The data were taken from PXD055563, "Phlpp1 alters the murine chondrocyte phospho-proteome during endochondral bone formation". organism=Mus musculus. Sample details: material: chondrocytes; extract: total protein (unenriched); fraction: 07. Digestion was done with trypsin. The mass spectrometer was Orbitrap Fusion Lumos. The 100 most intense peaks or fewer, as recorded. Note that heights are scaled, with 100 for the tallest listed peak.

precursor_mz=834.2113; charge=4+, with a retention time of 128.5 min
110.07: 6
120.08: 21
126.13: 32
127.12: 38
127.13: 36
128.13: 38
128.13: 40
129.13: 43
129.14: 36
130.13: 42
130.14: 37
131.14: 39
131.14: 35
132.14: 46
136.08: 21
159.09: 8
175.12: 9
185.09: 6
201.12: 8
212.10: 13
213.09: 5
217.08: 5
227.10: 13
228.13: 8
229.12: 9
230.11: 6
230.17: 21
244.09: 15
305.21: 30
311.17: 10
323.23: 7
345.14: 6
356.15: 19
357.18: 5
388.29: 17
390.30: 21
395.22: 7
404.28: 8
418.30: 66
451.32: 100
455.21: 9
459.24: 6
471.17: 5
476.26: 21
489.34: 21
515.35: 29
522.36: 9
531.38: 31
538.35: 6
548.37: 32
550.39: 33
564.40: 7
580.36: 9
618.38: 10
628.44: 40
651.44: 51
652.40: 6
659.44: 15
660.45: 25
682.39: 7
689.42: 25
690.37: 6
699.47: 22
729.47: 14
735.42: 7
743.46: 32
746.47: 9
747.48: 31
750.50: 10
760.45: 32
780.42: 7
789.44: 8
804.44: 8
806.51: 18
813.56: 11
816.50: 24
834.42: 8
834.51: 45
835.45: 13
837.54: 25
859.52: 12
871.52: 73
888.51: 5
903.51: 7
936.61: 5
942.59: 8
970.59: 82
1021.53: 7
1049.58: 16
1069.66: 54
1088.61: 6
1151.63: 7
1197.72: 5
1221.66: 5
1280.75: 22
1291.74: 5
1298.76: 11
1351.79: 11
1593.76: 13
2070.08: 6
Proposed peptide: [+304.2071]-PLIDQVVQTALSETQDPEEVSVTVK[+304.2071] (0.90); or [+304.2071]-LPIDQVVQTALSETQDPEEVSVTVK[+304.2071] (0.05)
Mods: a TMTpro tag on the N-terminus and a TMTpro tag on K25
Monoisotopic mass: 3332.8212 Da
Precursor mass error: -1.5 ppm
Backbone bonds with an ion: 15 of 24
Residues whose order the peaks leave open: P1-L2, A10-D16, P17-E19
Explained peaks (first sequence): 451.32 y1, 550.39 y2, 651.44 y3, 750.50 y4, 837.54 y5, 936.61 y6, 1291.74 y9, 515.35 b2, 628.44 b3, 743.46 b4, 871.52 b5, 970.59 b6, 1069.66 b7, 1197.72 b8, 1298.76 b9, 1280.75 b9-H2O, 1351.79 b10-H2O, 942.59 a6, 345.14 internal-TQD, 356.15 internal-PEE, 357.18 internal-IDQ, 455.21 internal-PEEV, 471.17 internal-DPEE, 305.21 intact tag, 126.13 reporter, 127.12 reporter, 127.13 reporter, 128.13 reporter, 128.13 reporter, 129.13 reporter, 129.14 reporter, 130.13 reporter, 130.14 reporter, 131.14 reporter, 131.14 reporter, 132.14 reporter